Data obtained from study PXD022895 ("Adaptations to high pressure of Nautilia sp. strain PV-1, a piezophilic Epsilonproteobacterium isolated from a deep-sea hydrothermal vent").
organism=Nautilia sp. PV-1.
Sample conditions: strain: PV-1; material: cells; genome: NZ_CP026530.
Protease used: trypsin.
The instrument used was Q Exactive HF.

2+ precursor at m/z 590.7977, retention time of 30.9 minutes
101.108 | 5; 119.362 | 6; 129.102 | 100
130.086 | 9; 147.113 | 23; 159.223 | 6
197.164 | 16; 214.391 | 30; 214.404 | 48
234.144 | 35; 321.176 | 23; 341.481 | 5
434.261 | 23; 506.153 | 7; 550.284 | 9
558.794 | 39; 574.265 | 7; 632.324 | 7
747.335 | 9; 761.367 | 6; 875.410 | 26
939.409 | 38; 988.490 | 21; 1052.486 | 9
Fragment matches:
- 147.113: y1
- 234.144: y2
- 321.176: y3
- 434.261: y4
- 939.409: y8
- 1052.486: y9
- 747.335: b6
- 129.102: y1-H2O
- 130.086: y1-NH3
- 632.324: y6-CH4SO
- 761.367: y7-CH4SO
- 875.410: y8-CH4SO
- 988.490: y9-CH4SO
- 101.108: a1
- 558.794: p-CH4SO^2+
- 506.153: NEM[+15.9949]D internal
Top candidate: KINEM[+15.9949]DISSK
Est. probability: 0.99
Alternatives: nothing close
Mods: oxidation on M5
Molecular formula: C48H85N13O19S
Precursor mass error: +0.3 ppm
Share of listed intensity explained: 75%
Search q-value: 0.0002
Order taken from the database: N3-D6